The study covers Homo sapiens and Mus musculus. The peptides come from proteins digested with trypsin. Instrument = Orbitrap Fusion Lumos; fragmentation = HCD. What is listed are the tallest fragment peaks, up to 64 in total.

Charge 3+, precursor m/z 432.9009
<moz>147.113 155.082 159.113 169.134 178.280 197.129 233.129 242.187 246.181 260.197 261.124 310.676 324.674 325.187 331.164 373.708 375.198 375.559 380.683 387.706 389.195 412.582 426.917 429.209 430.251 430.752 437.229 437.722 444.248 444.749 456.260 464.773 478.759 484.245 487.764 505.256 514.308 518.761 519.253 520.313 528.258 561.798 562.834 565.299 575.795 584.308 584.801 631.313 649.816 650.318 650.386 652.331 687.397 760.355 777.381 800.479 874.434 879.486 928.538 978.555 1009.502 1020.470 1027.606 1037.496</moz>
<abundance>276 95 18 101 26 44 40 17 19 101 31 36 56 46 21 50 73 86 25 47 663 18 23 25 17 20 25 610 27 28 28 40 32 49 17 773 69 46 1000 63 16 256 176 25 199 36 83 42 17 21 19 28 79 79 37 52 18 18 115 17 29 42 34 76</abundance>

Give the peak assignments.
- b8++, 519.253
- b6++, 389.195
- b7++, 437.722
- y1, 147.113
- y9-H2O++, 561.798
- b9++, 575.795
- y2, 260.197
- b6-NH3, 760.355
- b8, 1037.496
- y4, 520.313
- b5++, 324.674
- b4-NH3, 484.245
- b8-NH3, 1020.470
- b5-NH3, 631.313
- internal PY-CO, 233.129
- b6, 777.381
- internal PY, 261.124
- a8, 1009.502
- b7-NH3++, 429.209
- b6-NH3++, 380.683
- b7, 874.434
- y2-H2O, 242.187

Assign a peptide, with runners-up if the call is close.
1. RRGMFEPYLK - 99%

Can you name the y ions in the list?
y1, y2 and y4.

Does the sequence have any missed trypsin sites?
No cut occurred after R1 and R2, so the count is 2.

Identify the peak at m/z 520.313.
The ion observed at m/z 520.313 is y4. It represents the last 4 residues (PYLK), charge 1+.